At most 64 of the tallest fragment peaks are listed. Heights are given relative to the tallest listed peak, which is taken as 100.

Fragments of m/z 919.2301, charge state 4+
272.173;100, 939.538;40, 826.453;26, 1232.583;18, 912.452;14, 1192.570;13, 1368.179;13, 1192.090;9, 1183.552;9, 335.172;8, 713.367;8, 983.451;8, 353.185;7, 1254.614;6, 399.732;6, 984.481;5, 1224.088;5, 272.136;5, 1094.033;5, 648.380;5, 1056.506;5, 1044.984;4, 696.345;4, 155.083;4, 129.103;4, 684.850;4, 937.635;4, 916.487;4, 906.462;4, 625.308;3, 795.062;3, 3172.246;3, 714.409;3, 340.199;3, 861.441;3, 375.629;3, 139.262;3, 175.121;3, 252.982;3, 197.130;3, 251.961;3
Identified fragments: {"int(PG)": 155.083, "y1": 175.121, "int(PV)": 197.130, "y2": 272.173, "b3": 340.199, "int(PGPT)": 353.185, "y5": 625.308, "y6": 696.345, "b6": 713.367, "y21+++": 795.062, "b7": 826.453, "y25+++": 912.452, "b8": 939.538, "y19++": 1094.033, "y10": 1183.552, "y21++": 1192.090, "y25++": 1368.179}
First choice: PNKEMLLIPGPTPVVDEIYEALAAETWAHTDPR
Confidence in the match: fairly confident
Elemental formula: C166H257N41O51S; Calculated monoisotopic mass: 3672.8498 Da; Matched intensity: 67%; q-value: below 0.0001; Source protein: 2-aminoethylphosphonate-pyruvate transaminase (DEACI_1643, A0A8S0X4Q4); Observed mass: 3672.891 Da

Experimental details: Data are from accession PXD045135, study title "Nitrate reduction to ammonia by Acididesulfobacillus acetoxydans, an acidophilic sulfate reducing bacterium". Organism(s): Acididesulfobacillus acetoxydans. The digesting enzyme was trypsin. Run on Orbitrap Exploris 480, fragmented with HCD.